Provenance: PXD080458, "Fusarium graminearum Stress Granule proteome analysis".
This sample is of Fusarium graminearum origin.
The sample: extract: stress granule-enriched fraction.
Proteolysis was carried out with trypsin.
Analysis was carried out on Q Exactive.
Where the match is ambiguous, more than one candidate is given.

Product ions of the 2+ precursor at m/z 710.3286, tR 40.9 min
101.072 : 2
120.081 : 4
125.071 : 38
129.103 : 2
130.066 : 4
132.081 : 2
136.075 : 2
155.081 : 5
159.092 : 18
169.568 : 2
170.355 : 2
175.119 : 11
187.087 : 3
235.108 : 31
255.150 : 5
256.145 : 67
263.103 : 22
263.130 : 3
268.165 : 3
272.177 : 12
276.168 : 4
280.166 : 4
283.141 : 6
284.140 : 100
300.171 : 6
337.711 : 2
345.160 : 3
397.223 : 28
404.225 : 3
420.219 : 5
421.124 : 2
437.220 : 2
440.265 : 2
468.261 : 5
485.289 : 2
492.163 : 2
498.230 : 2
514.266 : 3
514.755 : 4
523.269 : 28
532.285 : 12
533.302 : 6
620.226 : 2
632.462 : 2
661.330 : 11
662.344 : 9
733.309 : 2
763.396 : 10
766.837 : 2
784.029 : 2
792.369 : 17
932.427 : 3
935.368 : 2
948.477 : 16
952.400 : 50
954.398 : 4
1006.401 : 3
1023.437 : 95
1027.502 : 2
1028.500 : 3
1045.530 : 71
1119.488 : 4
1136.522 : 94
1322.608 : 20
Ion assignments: 101.072 immonium Q, 159.092 immonium W, 175.119 y1, 256.145 a2, 272.177 int. WL-CO, 276.168 y2, 284.140 b2, 300.171 int. WL, 345.160 int. LAC(cam), 397.223 b3, 404.225 y3, 421.124 int. C(cam)ME, 440.265 a4, 468.261 b4, 492.163 int. AC(cam)ME, 532.285 y4, 661.330 y5, 792.369 y6, 935.368 y7-NH3, 952.400 y7, 1023.437 y8, 1119.488 y9-NH3, 1136.522 y9, 1322.608 y10
Best candidate: PWLAC(cam)MEQQTR 99%
Modifications: carbamidomethylation on C5
Molecular formula: C60H94N18O18S2
Monoisotopic mass: 1418.6435 Da
Intensity explained: 64%
Backbone bonds with an ion: 10 of 10
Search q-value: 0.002
Order taken from the database: none